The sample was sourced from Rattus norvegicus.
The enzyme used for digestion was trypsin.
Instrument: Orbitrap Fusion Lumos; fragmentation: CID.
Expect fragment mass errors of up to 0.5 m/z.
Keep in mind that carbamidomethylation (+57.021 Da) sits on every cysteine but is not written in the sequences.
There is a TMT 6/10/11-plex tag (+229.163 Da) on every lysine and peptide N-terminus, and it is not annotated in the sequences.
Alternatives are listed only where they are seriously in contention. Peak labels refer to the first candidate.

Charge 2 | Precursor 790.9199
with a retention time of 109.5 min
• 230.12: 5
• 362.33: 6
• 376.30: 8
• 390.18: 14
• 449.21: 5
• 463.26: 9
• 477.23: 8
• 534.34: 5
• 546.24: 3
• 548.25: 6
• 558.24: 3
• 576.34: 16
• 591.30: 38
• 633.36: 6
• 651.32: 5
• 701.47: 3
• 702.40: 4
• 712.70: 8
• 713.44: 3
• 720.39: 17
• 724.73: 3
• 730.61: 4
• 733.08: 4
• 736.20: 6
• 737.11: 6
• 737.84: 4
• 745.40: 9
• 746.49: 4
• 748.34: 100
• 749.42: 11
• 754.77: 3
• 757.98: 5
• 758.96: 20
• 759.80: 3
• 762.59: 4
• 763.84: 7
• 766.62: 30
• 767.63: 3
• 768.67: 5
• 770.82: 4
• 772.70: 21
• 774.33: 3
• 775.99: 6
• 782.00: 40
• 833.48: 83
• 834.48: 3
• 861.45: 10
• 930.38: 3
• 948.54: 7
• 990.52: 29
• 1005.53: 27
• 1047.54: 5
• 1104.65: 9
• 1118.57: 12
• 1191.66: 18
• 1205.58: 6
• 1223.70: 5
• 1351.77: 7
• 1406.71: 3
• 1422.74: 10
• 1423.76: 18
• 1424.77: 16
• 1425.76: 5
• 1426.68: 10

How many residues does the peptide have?
Length: 11 residues.

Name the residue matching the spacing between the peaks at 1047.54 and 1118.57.
The gap comes to 71.03. The residue that fits is alanine (A), residue mass 71.04.

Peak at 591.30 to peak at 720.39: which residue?
The residue mass of glutamate (E) is 129.04, which matches the gap of 129.09.

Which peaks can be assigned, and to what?
a1+ (362.33), y1+ (376.30), b1+ (390.18), a2+ (449.21), y2+ (463.26), b2+ (477.23), y3+ (534.34), a3+ (548.25), b3-H2O+ (558.24), b3+ (576.34), y4+ (591.30), b4+ (633.36), y5-H2O+ (702.40), y5+ (720.39), b5+ (748.34), b5+ M+1 (749.42), p-H2O++ (782.00), y6+ (833.48), y6+ M+1 (834.48), b6+ (861.45), y7+ (948.54), b7+ (990.52), y8+ (1005.53), b8+ (1047.54), y9+ (1104.65), b9+ (1118.57), y10+ (1191.66), b10+ (1205.58)

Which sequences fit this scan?
1) CSVGDIEGASK | 99%

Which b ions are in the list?
b1, b2, b3, b4, b5, b6, b7, b8, b9 and b10.

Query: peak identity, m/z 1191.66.
mz=1191.66; ion=y10+; description=the last 10 residues (SVGDIEGASK), charge 1+

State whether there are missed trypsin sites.
Zero.

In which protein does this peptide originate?
Leucine-rich PPR motif-containing protein, mitochondrial (Lrpprc, Q5SGE0), residues 207 to 217.